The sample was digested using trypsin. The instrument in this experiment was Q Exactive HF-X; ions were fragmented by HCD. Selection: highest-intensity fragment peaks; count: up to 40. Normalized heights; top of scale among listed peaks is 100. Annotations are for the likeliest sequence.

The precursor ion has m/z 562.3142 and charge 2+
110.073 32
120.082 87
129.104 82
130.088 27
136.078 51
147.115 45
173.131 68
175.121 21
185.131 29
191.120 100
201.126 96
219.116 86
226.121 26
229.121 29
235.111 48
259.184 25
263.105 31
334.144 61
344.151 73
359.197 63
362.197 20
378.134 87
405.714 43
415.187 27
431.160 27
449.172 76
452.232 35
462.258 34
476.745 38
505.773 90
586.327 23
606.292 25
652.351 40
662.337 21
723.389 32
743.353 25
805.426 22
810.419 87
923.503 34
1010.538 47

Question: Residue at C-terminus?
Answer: Lysine, written K.

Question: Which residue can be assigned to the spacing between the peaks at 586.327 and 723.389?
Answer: They sit 137.062 apart, and that matches histidine (H) (residue mass 137.059).

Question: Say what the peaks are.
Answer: y1 +K 147.115 | y3 +PD 359.197 | y5 +NL 586.327 | y6 +H 723.389 | y6²⁺ 362.197 | y7 +S 810.419 | y7²⁺ 405.714 | y8 +I 923.503 | y8²⁺ 462.258 | y9 +S 1010.538 | y9²⁺ 505.773 | b2 +IS 201.126 | b6 652.351 | y1-H2O 129.104 | y1-NH3 130.088 | a2 173.131 | int. ISHN 452.232 | imm H 110.073

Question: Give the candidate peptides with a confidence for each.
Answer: {"ISISHNLPDK": 0.99}

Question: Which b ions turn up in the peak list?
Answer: b2 and b6.

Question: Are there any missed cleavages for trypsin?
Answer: None present.